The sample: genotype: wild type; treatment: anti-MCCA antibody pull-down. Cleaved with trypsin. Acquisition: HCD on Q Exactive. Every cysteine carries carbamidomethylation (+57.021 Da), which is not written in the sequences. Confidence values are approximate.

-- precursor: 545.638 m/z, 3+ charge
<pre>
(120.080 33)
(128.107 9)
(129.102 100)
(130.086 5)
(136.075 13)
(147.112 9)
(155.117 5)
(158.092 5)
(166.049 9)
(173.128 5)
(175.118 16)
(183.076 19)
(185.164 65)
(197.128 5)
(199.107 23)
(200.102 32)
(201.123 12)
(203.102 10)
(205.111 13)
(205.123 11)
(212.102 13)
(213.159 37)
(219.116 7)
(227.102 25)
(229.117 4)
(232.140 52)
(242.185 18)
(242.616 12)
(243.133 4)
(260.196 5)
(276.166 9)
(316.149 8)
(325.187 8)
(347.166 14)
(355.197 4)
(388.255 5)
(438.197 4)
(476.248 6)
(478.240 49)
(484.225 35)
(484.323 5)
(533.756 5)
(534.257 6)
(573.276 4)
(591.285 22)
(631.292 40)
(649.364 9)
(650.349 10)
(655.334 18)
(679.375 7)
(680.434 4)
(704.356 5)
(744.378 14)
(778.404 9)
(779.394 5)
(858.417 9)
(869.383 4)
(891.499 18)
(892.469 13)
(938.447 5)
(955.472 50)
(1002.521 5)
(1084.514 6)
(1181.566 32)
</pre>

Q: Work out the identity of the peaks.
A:
y1 175.118
y2 232.140
y3 347.166
y4 484.225
y4++ 242.616
y5 631.292
y5++ 316.149
y6 744.378
y7 858.417
y8 955.472
y8++ 478.240
y9 1084.514
y10 1181.566
y10++ 591.285
y11++ 655.334
b2 213.159
b6 680.434
y1-NH3 158.092
y8-NH3 938.447
y9-H2O++ 533.756
a2 185.164
internal-PE-CO 199.107
internal-PN 212.102
internal-PE 227.102
internal-IK 242.185
internal-PNL 325.187
internal-KPE 355.197
internal-PEPN 438.197
immonium F 120.080
y9-H2O++ isotope 534.257

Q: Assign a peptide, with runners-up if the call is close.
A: IVIKPEPNLFHDGR
Est. probability: 0.99

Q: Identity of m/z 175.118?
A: mz=175.118; ion=y1; description=the last residue (R), charge 1+

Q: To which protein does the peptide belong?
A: Laminin subunit alpha-2 (Lama2, Q60675), residues 2605 to 2618.

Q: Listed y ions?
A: y1, y2, y3, y4, y5, y6, y7, y8, y9, y10 and y11.